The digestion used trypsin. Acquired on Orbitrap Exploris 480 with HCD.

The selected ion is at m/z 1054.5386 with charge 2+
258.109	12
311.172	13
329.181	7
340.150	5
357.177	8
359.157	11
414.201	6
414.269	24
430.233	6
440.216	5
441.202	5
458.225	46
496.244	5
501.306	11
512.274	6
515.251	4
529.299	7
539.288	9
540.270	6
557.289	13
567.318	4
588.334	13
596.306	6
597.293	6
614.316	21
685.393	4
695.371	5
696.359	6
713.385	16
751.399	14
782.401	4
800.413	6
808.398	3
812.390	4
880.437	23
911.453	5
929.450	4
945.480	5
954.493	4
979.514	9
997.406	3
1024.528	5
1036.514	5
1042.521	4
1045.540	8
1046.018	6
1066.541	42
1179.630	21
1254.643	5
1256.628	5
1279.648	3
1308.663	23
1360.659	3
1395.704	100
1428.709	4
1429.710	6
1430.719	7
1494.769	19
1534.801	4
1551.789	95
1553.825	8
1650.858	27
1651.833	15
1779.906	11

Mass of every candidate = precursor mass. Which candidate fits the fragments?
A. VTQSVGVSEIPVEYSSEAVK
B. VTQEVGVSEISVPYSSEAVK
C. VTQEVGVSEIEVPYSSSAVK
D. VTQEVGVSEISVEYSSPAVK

D fits best. Matched b and y fragment ions: 3 for A, 19 for B, 17 for C and 23 for D.

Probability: 0.99
Marked peaks:
mz,ion
414.27,y4
501.31,y5
588.33,y6
751.40,y7
880.44,y8
979.51,y9
1066.54,y10
1179.63,y11
1308.66,y12
1395.70,y13
1494.77,y14
1551.79,y15
1650.86,y16
1779.91,y17
954.49,y18++
329.18,b3
458.23,b4
557.29,b5
614.32,b6
713.39,b7
800.41,b8
929.45,b9
1042.52,b10
945.48,y18-H2O++
311.17,b3-H2O
440.22,b4-H2O
441.20,b4-NH3
539.29,b5-H2O
540.27,b5-NH3
596.31,b6-H2O
597.29,b6-NH3
695.37,b7-H2O
696.36,b7-NH3
782.40,b8-H2O
911.45,b9-H2O
1024.53,b10-H2O
430.23,a4
529.30,a5
685.39,a7
1045.54,precursor-H2O++
1046.02,precursor-NH3++
258.11,internal QE
357.18,internal QEV
359.16,internal TQE
414.20,internal QEVG